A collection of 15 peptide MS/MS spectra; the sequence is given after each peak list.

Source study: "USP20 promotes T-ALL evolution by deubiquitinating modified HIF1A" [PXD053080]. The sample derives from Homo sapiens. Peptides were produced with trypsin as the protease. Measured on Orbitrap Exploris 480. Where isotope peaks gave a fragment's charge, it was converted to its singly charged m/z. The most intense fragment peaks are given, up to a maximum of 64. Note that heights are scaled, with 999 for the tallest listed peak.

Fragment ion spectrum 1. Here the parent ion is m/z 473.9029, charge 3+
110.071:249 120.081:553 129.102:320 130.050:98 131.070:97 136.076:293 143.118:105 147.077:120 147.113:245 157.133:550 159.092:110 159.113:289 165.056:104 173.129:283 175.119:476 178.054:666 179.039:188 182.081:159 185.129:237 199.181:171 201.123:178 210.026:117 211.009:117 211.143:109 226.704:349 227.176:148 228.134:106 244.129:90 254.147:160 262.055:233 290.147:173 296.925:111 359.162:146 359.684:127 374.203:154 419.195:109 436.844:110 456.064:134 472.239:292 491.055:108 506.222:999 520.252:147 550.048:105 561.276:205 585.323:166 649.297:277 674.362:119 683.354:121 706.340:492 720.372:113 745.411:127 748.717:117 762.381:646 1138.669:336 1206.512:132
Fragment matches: y4 (506.222), y6 (706.340), y1 (175.119), b4 (472.239), y2 (290.147), b5 (585.323), b3 (359.162), y3 (419.195), b2 (244.129)
Possible identities:
* DKDLIESLSEDR, probability 0.99
Calculated monoisotopic mass: 1418.6889 Da | Intensity explained: 24%

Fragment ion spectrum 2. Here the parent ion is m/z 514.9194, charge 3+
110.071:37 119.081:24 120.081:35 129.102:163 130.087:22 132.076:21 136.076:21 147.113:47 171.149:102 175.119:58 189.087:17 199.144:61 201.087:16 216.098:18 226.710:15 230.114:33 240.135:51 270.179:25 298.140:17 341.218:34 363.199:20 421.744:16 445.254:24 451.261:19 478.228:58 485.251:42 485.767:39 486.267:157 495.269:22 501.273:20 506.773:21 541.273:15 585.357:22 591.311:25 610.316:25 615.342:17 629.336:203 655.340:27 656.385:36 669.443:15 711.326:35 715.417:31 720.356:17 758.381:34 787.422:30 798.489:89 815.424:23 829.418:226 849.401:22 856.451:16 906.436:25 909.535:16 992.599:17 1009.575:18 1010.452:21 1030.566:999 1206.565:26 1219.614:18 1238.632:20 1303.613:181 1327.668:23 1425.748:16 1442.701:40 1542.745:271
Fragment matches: precursor (1542.745), y11 (1303.613), y4 (478.228), y1 (175.119), b2 (240.135), y10 (1206.565), y5 (591.311), y7 (849.401), y3 (363.199), y6 (720.356)
Possible identities:
* (-17.03)-QKPNDKEEIDTSR, probability 0.90
Calculated monoisotopic mass: 1541.7322 Da | Intensity explained: 19%

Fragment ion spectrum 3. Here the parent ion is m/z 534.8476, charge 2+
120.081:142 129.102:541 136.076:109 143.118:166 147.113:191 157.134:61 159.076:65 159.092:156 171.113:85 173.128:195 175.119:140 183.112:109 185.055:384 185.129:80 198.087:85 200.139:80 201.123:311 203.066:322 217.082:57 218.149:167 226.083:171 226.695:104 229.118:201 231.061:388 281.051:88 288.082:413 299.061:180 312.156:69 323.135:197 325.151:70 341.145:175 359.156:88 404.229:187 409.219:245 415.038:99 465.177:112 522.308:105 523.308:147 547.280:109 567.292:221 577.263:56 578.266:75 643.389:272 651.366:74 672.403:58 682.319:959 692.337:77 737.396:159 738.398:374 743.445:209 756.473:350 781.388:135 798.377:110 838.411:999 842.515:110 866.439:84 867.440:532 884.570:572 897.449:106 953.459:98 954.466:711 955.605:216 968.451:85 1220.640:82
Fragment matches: y7 (884.570), y6 (756.473), y5 (643.389), y8 (955.605), y1 (175.119), b2 (185.129), a2 (157.134)
Possible identities:
* LAKLNQLLR, probability 0.90
Calculated monoisotopic mass: 1067.6815 Da | Intensity explained: 13%

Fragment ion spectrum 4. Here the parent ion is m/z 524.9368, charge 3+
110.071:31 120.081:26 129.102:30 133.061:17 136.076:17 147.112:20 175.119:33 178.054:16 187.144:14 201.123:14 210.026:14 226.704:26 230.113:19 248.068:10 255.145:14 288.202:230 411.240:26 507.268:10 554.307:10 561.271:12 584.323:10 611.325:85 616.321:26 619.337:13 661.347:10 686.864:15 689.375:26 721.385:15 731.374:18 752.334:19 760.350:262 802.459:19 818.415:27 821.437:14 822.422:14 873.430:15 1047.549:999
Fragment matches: y5 (611.325), y1 (175.119), imm(H) (110.071), y7++ (411.240), y11++ (616.321), b7 (752.334), y13++ (721.385), y4 (554.307)
Possible identities:
* MPLHEGSPLGELHR, probability 0.90
Calculated monoisotopic mass: 1571.7878 Da | Intensity explained: 11%

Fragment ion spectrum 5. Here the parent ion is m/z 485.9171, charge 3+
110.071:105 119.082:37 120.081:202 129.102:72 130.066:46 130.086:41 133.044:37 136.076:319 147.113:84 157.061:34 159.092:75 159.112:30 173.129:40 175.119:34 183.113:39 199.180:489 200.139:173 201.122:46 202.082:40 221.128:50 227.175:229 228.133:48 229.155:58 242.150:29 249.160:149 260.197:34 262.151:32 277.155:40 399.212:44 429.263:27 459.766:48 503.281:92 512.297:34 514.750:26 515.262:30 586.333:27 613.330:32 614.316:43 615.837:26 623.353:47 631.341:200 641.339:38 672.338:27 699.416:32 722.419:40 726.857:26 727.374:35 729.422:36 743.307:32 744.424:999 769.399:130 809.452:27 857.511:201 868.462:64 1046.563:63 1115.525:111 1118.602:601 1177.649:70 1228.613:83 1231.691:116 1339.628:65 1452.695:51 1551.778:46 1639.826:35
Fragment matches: a2 (200.139), y6 (769.399), y9 (1115.525), imm(H) (110.071), y10 (1228.613), y7 (868.462), b2 (228.133), y3 (399.212), y5 (641.339), imm(C(cam)) (133.044), y4 (512.297), y1 (175.119), y2 (262.151), y8++ (514.750)
Possible identities:
* NLLSC(+57.02)VQEIHSR, probability 0.90
Calculated monoisotopic mass: 1454.7300 Da | Intensity explained: 15%

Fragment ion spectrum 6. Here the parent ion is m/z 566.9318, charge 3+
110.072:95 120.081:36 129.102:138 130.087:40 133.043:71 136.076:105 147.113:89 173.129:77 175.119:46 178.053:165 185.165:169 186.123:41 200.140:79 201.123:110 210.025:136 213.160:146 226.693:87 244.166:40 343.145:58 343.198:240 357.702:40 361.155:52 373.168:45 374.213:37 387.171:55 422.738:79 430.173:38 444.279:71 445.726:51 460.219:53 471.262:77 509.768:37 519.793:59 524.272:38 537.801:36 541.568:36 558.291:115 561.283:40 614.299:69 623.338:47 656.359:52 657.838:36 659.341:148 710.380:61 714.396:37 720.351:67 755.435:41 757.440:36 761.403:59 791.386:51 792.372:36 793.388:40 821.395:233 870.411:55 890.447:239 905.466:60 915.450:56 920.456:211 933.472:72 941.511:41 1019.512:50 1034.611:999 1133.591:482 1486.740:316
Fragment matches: y1-H2O (129.102), imm(Y) (136.076), imm(H) (110.072), y1 (147.113), imm(C(cam)) (133.043), b5 (614.299), y6 (710.380), y7 (870.411), y5 (623.338), y1-NH3 (130.087), b3 (430.173), y4 (524.272)
Possible identities:
* YEHALSQC(+57.02)SVDVYK, probability 0.90
Calculated monoisotopic mass: 1697.7719 Da | Intensity explained: 13%

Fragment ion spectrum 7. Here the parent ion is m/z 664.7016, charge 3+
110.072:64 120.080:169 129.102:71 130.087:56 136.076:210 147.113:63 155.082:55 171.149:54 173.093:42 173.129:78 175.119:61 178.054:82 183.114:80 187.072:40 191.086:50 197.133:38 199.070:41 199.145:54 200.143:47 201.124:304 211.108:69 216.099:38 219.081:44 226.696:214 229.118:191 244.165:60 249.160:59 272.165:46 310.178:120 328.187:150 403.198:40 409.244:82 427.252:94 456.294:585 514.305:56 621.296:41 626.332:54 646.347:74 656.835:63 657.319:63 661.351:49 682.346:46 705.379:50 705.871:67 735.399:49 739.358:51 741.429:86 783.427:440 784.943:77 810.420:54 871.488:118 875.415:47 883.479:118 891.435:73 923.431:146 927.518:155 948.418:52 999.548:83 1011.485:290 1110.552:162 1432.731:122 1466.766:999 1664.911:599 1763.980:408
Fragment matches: y14 (1466.766), y16 (1664.911), y4 (456.294), y15++ (783.427), y17 (1763.980), a2 (201.124), b2 (229.118), b3 (328.187), b3-H2O (310.178), b4 (427.252), b4-H2O (409.244), b2-H2O (211.108), y1 (175.119), int AT-H2O (155.082), int VV (199.145), int VV-CO (171.149), y13++ (705.379), y12-NH3++ (661.351), int AT (173.093), int DA (187.072), int TN (216.099)
Possible identities:
* EVVVVGATNRPDALDPALR, probability 0.90
Calculated monoisotopic mass: 1991.0800 Da | Intensity explained: 55%

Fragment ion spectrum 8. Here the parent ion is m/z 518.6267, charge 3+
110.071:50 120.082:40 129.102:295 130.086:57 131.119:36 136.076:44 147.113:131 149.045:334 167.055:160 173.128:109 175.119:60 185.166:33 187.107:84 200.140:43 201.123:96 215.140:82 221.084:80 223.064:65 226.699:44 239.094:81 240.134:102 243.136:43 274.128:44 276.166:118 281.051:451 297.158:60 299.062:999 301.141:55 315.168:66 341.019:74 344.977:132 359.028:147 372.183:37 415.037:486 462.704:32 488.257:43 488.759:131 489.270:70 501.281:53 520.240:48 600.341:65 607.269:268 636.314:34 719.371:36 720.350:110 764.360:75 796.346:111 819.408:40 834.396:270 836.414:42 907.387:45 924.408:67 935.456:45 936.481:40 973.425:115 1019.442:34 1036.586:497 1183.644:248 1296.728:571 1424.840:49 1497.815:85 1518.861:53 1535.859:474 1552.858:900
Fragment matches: y13 (1296.728), y1-H2O (129.102), y12 (1183.644), y1 (147.113), b2-H2O (240.134), y3-H2O (315.168), y6 (600.341), y1-NH3 (130.086)
Possible identities:
* EKLTRPAASPAVGEK, probability 0.90
Calculated monoisotopic mass: 1552.8573 Da | Intensity explained: 16%

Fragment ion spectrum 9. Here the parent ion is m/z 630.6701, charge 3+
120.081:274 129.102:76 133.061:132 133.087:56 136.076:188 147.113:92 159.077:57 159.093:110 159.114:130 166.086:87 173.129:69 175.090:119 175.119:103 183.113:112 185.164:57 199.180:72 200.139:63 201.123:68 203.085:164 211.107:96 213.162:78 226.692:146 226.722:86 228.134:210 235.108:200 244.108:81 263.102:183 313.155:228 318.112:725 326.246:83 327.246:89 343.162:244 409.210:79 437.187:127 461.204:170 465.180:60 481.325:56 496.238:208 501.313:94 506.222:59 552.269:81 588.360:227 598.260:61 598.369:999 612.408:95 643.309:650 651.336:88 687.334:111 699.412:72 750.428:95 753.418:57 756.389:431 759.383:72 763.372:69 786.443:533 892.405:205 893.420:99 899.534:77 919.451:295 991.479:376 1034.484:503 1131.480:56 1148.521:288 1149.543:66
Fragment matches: y6 (598.369), y8 (786.443), b9 (991.479), int STPG (343.162), a3 (313.155), b8 (892.405), y1 (175.119), y5 (501.313), int PPIDEV (651.336), int PPIDE (552.269), y9 (899.534), y7 (699.412), b7 (763.372)
Possible identities:
* EPNPPIDEVISTPGVVAR, probability 0.90
Calculated monoisotopic mass: 1888.9894 Da | Intensity explained: 29%

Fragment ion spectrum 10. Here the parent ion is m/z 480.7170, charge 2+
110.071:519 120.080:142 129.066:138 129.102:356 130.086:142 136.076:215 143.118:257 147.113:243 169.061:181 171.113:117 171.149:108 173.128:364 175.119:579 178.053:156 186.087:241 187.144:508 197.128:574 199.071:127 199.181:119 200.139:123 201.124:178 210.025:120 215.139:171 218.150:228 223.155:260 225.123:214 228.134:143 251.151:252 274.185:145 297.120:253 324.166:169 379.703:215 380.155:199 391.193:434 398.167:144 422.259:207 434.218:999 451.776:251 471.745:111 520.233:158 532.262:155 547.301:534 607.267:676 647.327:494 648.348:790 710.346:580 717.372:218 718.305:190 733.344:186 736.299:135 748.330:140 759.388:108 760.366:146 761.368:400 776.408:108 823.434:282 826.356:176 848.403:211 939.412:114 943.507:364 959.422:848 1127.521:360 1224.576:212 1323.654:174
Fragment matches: y5 (607.267), y1 (175.119), a2 (197.128), y3 (391.193), b2 (225.123), y6-H2O (718.305), y4 (520.233)
Possible identities:
* (-17.03)-QIESESER, probability 0.99
Calculated monoisotopic mass: 959.4196 Da | Intensity explained: 16%

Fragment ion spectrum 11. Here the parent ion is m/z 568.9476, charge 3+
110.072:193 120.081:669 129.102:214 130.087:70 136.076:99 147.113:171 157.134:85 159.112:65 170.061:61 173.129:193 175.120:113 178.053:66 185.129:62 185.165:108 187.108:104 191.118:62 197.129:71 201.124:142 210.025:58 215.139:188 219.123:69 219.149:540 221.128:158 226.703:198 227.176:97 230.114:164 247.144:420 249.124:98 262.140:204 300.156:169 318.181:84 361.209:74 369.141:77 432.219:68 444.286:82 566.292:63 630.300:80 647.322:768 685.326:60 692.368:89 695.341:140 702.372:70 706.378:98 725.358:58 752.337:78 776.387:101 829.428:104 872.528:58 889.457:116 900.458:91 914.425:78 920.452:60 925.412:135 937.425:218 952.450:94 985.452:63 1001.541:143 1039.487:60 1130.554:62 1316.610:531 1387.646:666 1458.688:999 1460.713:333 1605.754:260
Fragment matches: y14 (1458.688), imm(F) (120.081), y13 (1387.646), a2 (219.149), y12 (1316.610), b2 (247.144), y15 (1605.754), y1-H2O (129.102), y2 (262.140), int SL-CO (173.129), imm(H) (110.072), y1 (147.113), int SL (201.124), y7 (829.428), y8 (900.458), y6 (692.368), b3 (318.181), y11++ (630.300), y3 (361.209), y1-NH3 (130.087), y10 (1130.554), y13-H2O++ (685.326)
Possible identities:
* VFAAGEETAHMSLVDK, probability 0.99
Calculated monoisotopic mass: 1703.8189 Da | Intensity explained: 54%

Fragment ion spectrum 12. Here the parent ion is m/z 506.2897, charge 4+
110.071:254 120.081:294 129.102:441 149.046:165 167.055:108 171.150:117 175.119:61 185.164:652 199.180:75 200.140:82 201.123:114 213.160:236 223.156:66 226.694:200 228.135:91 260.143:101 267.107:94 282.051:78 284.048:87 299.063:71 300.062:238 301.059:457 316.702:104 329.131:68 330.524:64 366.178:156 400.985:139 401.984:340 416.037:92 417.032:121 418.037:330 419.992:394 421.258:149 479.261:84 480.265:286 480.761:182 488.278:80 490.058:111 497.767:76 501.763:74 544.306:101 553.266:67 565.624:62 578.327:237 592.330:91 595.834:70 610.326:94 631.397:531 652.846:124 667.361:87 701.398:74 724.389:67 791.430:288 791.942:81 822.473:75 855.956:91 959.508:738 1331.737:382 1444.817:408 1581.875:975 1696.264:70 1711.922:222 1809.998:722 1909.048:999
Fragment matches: y16 (1909.048), y13 (1581.875), y8 (959.508), y15 (1809.998), a2 (185.164), y5 (631.397), y12 (1444.817), y11 (1331.737), imm(F) (120.081), y6 (791.430), y8++ (480.265), imm(H) (110.071), b5 (578.327), b2 (213.160), int VEH (366.178), y3 (421.258), int MK (260.143), y9++ (544.306), int EH (267.107), y14++ (855.956), int VEHI (479.261), int PAC(+57.02) (329.131), y1 (175.119)
Possible identities:
* IVVEHIIMKPAC(+57.02)PLFVR, probability 0.99
Calculated monoisotopic mass: 2021.1318 Da | Intensity explained: 58%

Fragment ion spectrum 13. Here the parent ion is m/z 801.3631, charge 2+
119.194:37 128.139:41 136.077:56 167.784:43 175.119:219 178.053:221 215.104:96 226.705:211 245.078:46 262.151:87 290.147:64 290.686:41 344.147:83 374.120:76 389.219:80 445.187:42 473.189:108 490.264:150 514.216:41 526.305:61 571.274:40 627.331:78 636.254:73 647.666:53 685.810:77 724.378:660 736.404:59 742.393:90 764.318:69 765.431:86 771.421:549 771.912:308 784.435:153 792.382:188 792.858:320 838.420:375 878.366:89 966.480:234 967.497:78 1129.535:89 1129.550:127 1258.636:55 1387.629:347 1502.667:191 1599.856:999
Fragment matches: y6 (724.378), y7 (838.420), y11 (1387.629), precursor-NH3++ (792.858), y8 (966.480), y1 (175.119), y12 (1502.667), y4 (490.264), b4 (473.189), b2 (215.104), y9 (1129.535), b7 (878.366), b3 (344.147), y3 (389.219), y5 (627.331), y11-NH3++ (685.810), int DEE (374.120), b5 (636.254), b6 (764.318), y2 (290.147), imm(Y) (136.077), int DE (245.078)
Possible identities:
* VDEEYQNPHTVDR, probability 0.99
Calculated monoisotopic mass: 1600.7118 Da | Intensity explained: 50%

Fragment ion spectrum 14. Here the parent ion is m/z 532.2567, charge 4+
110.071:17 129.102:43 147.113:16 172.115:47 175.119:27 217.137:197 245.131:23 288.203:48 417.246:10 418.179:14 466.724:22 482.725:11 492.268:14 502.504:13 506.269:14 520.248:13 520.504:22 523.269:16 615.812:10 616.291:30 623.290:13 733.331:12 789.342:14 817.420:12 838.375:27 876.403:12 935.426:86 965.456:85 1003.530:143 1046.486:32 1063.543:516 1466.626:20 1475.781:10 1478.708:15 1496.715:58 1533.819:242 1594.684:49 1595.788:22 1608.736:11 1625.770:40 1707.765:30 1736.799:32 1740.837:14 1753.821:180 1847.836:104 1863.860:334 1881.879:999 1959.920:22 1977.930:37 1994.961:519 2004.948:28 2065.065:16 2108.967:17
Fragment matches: y14 (1881.879), y15 (1994.961), y14-H2O (1863.860), a2 (217.137), y13 (1753.821), y11 (1496.715), y2 (288.203), y12 (1625.770), y15-NH3 (1977.930), y13-NH3 (1736.799), y1 (175.119), b2 (245.131), imm(H) (110.071), y11-H2O (1478.708), y6 (817.420), y12-NH3 (1608.736), y9++ (615.812), y3 (417.246)
Possible identities:
* MIQQEHERQEREDELR, probability 0.99
Calculated monoisotopic mass: 2124.9971 Da | Intensity explained: 59%

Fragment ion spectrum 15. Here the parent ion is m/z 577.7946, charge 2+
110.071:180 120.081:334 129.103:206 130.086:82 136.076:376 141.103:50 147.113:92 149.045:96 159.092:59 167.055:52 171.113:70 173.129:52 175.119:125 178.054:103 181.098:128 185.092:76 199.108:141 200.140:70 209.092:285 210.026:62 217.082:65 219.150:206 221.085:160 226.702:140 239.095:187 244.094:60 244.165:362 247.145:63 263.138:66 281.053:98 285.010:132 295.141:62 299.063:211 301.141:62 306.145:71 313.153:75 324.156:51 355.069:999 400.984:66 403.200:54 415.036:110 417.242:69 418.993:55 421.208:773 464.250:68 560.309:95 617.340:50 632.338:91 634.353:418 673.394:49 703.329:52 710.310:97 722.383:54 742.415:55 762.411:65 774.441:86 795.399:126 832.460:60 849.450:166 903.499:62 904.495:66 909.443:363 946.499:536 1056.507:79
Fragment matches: y9 (946.499), y6 (634.353), imm(Y) (136.076), y2 (244.165), b2 (209.092), y1-H2O (129.103), y8 (849.450), a2 (181.098), y5-NH3 (560.309), y1 (147.113), y1-NH3 (130.086), int PSQ (313.153), b3 (306.145), y4 (464.250), y7 (762.411), int PSQ-H2O (295.141)
Possible identities:
* (-17.03)-QPPSQGLGYPK, probability 0.99
Calculated monoisotopic mass: 1153.5768 Da | Intensity explained: 33%